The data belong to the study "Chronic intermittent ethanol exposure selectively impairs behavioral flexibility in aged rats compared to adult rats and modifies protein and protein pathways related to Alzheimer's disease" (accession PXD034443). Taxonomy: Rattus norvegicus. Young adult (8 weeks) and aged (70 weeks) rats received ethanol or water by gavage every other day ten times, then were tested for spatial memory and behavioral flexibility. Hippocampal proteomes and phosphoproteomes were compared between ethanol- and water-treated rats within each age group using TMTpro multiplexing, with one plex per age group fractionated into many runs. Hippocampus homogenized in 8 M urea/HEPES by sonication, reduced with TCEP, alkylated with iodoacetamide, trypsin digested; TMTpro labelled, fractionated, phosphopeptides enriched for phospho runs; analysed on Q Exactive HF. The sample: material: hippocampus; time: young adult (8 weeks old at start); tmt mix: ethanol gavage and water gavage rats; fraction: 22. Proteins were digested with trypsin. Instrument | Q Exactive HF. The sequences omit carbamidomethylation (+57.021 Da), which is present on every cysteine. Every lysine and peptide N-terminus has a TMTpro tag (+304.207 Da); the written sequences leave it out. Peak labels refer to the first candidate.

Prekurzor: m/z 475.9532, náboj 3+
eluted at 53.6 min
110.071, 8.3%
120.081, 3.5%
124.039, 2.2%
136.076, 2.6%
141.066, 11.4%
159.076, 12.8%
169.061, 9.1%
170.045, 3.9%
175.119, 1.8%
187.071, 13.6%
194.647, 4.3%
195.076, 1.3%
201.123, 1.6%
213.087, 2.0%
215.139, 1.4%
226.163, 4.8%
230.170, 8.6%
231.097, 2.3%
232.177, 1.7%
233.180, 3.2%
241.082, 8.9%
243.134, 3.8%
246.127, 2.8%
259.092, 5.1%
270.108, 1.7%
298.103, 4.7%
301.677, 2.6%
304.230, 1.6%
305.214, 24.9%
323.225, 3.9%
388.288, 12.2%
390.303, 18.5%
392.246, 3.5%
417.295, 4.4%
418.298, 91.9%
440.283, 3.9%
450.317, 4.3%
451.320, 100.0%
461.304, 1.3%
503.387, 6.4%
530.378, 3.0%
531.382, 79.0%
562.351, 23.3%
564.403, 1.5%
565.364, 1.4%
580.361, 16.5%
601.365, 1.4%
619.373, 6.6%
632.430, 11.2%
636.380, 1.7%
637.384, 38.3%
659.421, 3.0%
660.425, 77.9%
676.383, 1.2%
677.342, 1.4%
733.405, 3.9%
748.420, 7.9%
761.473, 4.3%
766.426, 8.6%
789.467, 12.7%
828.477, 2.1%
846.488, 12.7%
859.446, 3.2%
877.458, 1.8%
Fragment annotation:
y1+ +K: 451.320
y1++: 226.163
y2+ +E: 580.361
y3+ +G: 637.384
y4+ +E: 766.426
b1+ +L: 418.298
b2+ +L: 531.382
b3+ +E: 660.425
b4+ +E: 789.467
b5+ +G: 846.488
y2-H2O+: 562.351
y3-H2O+: 619.373
y4-H2O+: 748.420
y5-H2O+: 877.458
b5-H2O+: 828.477
a1+: 390.303
a2+: 503.387
a3+: 632.430
a4+: 761.473
internal EG-CO: 159.076
internal EG-H2O: 169.061
internal EG: 187.071
internal LE-CO: 215.139
internal EE-CO: 231.097
internal EE-H2O: 241.082
internal LE: 243.134
internal EE: 259.092
intact tag: 305.214
Proposed sequence: LLEEGEK
Assignment confidence: 0.99
Chemical formula: C51[13C]14H110N10[15N]4O20
Calculated monoisotopic mass: 1424.8372 Da
Share of listed intensity explained: 83%
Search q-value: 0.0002